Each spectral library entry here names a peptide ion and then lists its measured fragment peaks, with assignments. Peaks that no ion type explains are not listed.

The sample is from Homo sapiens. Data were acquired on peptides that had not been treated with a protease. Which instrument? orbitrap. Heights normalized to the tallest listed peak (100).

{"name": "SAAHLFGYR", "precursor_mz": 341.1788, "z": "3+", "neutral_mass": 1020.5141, "peaks": [[86.097, 22, "imm. L/I"], [110.072, 45, "imm. H"], [112.087, 2, "imm. R-NH3"], [120.081, 15, "imm. F"], [131.082, 64, "a2"], [136.076, 4, "imm. Y"], [141.066, 1, "b2-H2O"], [158.093, 5, "y1-NH3"], [159.076, 11, "b2"], [175.119, 15, "y1"], [181.109, 12, "int(AH-CO)"], [209.103, 47, "int(AH)"], [223.155, 10, "int(HL-CO)"], [251.151, 12, "int(HL)"], [280.140, 17, "int(AAH)"], [321.157, 2, "y2-NH3"], [322.188, 10, "int(AHL)"], [338.180, 3, "y2"], [367.173, 5, "b4"], [378.175, 4, "y3-NH3"], [393.222, 3, "int(AAHL)"], [395.206, 28, "y3"], [525.246, 6, "y4-NH3"], [542.272, 73, "y4"], [638.323, 2, "y5-NH3"], [655.358, 100, "y5"], [792.407, 72, "y6"], [863.454, 15, "y7"], [934.487, 12, "y8"]]}
Match confidence: 99%

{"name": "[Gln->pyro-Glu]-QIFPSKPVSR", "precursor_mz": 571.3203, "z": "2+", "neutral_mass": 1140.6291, "peaks": [[84.082, 2, "imm. K-NH3"], [86.097, 6, "imm. L/I"], [120.081, 40, "imm. F"], [157.098, 3, "int(PS-CO)"], [175.120, 4, "y1"], [185.092, 4, "int(PS)"], [197.129, 3, "a2"], [216.135, 4, "int(SK)"], [245.128, 2, "y2-NH3"], [262.153, 1, "y2"], [293.690, 2, "y5^2"], [313.187, 11, "int(PSK)"], [332.163, 1, "int(FPS)"], [337.205, 1, "y6^2"], [372.192, 2, "b3"], [441.244, 2, "y4-NH3"], [450.263, 1, "y8-H2O^2"], [458.273, 34, "y4"], [586.367, 6, "y5"], [655.397, 1, "y6-H2O"], [673.399, 16, "y6"], [752.454, 3, "y7-H2O"], [753.436, 1, "y7-NH3"], [770.453, 100, "y7"], [917.526, 25, "y8"], [1141.644, 93, "p"]]}
Match confidence: 99%

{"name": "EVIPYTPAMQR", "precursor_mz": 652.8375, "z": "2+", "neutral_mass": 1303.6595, "peaks": [[136.076, 1, "imm. Y"], [175.120, 2, "y1"], [201.123, 16, "a2"], [211.108, 5, "b2-H2O"], [229.119, 29, "b2"], [233.129, 8, "int(PY-CO)"], [261.123, 8, "int(PY)"], [342.204, 1, "b3"], [362.171, 7, "int(PYT)"], [417.198, 9, "y3-NH3"], [425.205, 2, "y7-NH3^2"], [488.236, 3, "y4-NH3"], [505.255, 1, "y4"], [585.284, 2, "y5-NH3"], [685.344, 6, "b6-H2O"], [703.356, 17, "b6"], [866.422, 12, "y7"], [945.462, 11, "y8-H2O"], [946.447, 1, "y8-NH3"], [963.473, 100, "y8"], [1076.553, 6, "y9"]]}
Match confidence: 99%

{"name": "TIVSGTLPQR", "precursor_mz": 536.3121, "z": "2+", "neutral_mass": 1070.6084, "peaks": [[84.045, 1, "imm. Q-NH3"], [86.097, 8, "imm. L/I"], [101.072, 5, "imm. Q"], [159.113, 3, "int(VS-CO)"], [175.120, 6, "y1"], [187.108, 5, "int(VS)"], [187.144, 93, "a2"], [215.139, 50, "b2"], [226.119, 2, "int(PQ)"], [314.208, 4, "b3"], [383.205, 8, "y3-NH3"], [400.231, 14, "y3"], [513.317, 4, "y4"], [614.364, 6, "y5"], [653.376, 2, "y6-H2O"], [671.384, 27, "y6"], [740.406, 4, "y7-H2O"], [741.398, 2, "y7-NH3"], [758.416, 82, "y7"], [839.469, 8, "y8-H2O"], [857.483, 100, "y8"]]}
Match confidence: 99%

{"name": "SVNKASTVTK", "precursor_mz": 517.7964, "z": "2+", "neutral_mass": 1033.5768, "peaks": [[72.080, 7, "imm. V"], [74.061, 4, "imm. T"], [84.082, 10, "imm. K-NH3"], [87.056, 6, "imm. N"], [129.103, 22, "y1-H2O"], [130.087, 7, "y1-NH3"], [147.113, 17, "y1"], [159.113, 58, "a2"], [187.108, 22, "b2"], [189.087, 3, "int(ST)"], [230.150, 5, "y2-H2O"], [243.146, 10, "int(NK)"], [248.161, 21, "y2"], [301.151, 3, "b3"], [347.229, 2, "y3"], [367.724, 2, "y7^2"], [429.245, 2, "b4"], [448.276, 3, "y4"], [482.270, 2, "b5-H2O"], [483.262, 2, "b5-NH3"], [500.287, 4, "b5"], [535.310, 12, "y5"], [588.333, 3, "y6-H2O"], [606.347, 36, "y6"], [670.351, 2, "b7-H2O"], [688.361, 3, "b7"], [734.443, 17, "y7"], [769.422, 2, "b8-H2O"], [787.429, 3, "b8"], [830.464, 2, "y8-H2O"], [831.468, 12, "y8-NH3"], [848.483, 75, "y8"], [947.558, 7, "y9"], [1034.589, 100, "p"]]}
Match confidence: 99%

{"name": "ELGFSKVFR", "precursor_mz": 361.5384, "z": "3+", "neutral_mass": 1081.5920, "peaks": [[84.045, 13, "imm. E-H2O"], [84.082, 8, "imm. K-NH3"], [86.097, 48, "imm. L/I"], [102.056, 5, "a1"], [120.081, 47, "imm. F"], [158.093, 2, "y1-NH3"], [171.114, 1, "int(LG)"], [175.119, 18, "y1"], [177.103, 45, "int(GF-CO)"], [205.098, 10, "int(GF)"], [215.140, 10, "a2"], [225.124, 12, "b2-H2O"], [266.665, 2, "y4-NH3^2"], [305.160, 1, "y2-NH3"], [322.188, 22, "y2"], [411.734, 7, "y7-H2O^2"], [420.741, 56, "y7^2"], [421.255, 59, "y3"], [477.282, 2, "y8^2"], [532.320, 1, "y4-NH3"], [549.351, 29, "y4"], [618.375, 7, "y5-H2O"], [636.383, 100, "y5"], [783.450, 21, "y6"]]}
Match confidence: 99%